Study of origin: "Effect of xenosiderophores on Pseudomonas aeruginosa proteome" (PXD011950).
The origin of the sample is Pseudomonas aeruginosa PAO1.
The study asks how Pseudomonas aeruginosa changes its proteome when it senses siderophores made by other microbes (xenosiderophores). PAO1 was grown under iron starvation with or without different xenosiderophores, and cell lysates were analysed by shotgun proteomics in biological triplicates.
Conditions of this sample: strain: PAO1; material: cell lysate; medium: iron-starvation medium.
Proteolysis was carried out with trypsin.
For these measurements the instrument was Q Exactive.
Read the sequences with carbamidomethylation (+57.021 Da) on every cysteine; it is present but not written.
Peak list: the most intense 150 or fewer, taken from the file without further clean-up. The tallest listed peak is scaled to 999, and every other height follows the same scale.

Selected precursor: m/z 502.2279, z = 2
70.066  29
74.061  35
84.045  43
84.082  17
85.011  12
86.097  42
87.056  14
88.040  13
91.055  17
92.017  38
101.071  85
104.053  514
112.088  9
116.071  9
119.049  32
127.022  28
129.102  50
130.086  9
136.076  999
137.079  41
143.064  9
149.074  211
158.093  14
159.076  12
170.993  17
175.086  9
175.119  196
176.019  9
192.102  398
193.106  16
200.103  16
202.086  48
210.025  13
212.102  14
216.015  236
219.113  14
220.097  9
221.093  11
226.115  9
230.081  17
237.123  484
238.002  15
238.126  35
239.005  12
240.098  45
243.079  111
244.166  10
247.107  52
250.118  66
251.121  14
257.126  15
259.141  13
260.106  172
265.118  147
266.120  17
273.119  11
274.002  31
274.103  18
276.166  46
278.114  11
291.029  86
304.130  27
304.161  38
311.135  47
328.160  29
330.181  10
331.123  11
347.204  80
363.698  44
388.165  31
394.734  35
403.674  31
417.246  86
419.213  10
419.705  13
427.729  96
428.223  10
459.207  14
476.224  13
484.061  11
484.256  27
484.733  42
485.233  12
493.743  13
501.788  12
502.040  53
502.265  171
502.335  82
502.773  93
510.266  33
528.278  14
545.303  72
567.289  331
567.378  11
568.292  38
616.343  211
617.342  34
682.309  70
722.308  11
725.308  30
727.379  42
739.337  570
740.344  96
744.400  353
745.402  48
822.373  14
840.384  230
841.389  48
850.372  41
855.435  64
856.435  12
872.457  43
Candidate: YTGDGYATR
Est. probability: 99%
Mods: none
Formula: C43H62N12O16
Mass error: +0.6 ppm
Intensity explained: 45%
Bonds covered: 8 of 8
Ions assigned:
- imm(T), 74.061
- imm(D), 88.040
- imm(R-NH3), 112.088
- imm(Y), 136.076
- imm(Y) isotope, 137.079
- y1-NH3, 158.093
- internal TG, 159.076
- y1, 175.119
- internal GY, 221.093
- a2, 237.123
- a2 isotope, 238.126
- b2-H2O, 247.107
- y2-NH3, 259.141
- b2, 265.118
- b2 isotope, 266.120
- internal TGD, 274.103
- y2, 276.166
- b3-H2O, 304.130
- internal TGDG, 331.123
- y3, 347.204
- y4, 510.266
- y5, 567.289
- y5 isotope, 568.292
- y6, 682.309
- y7-NH3, 722.308
- y7, 739.337
- y7 isotope, 740.344
- y8-H2O, 822.373
- y8, 840.384
- y8 isotope, 841.389
Probable second peptide in the scan: MQQAQLER (2+), giving b2 260.106, y2 304.161, b3 388.165, y3 417.246, y4 545.303, y5 616.343, y6 744.400, y7 872.457